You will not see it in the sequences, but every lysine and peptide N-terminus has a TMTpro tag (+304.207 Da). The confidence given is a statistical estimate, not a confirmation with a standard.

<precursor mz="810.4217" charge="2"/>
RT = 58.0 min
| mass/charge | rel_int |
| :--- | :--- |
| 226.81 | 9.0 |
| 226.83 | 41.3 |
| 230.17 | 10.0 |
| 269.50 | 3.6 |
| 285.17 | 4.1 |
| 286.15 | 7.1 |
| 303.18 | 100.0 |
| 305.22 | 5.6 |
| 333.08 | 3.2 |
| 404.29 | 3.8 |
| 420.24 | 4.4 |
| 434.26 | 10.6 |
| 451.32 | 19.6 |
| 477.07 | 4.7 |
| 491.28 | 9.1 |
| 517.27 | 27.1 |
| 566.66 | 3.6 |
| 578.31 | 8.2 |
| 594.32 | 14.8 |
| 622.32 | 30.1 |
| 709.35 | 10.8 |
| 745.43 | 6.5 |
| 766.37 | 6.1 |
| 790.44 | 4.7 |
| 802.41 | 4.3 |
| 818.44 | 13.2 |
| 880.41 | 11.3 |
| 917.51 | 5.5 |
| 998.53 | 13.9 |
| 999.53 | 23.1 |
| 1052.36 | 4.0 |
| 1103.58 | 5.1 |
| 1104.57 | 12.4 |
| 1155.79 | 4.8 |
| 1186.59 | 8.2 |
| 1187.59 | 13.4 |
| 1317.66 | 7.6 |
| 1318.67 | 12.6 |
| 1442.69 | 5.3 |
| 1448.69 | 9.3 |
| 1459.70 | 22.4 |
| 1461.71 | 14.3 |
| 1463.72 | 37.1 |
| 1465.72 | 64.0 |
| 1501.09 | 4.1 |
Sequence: EGMPVVADVDQR
Est. probability: 99%
Molecular formula: C62[13C]7H115N17[15N]2O23S
Calculated monoisotopic mass: 1618.8309 Da
Explained intensity: 42%
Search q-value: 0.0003
Peak assignments: y2 +QR at 303.18, y4 +VD at 517.27, y7 +VAD at 802.41, y9 +PV at 998.53, y11 +GM at 1186.59, b1 +E at 434.26, b2 +G at 491.28, b3 +M at 622.32, b5 +PV at 818.44, b6 +V at 917.51, b8 +AD at 1103.58, b10 +VD at 1317.66, y2-H2O at 285.17, y2-NH3 at 286.15, a3 at 594.32, a5 at 790.44, cleaved tag at 305.22

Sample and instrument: Enzyme used for proteolysis: trypsin. The peptides were measured on Orbitrap Fusion Lumos.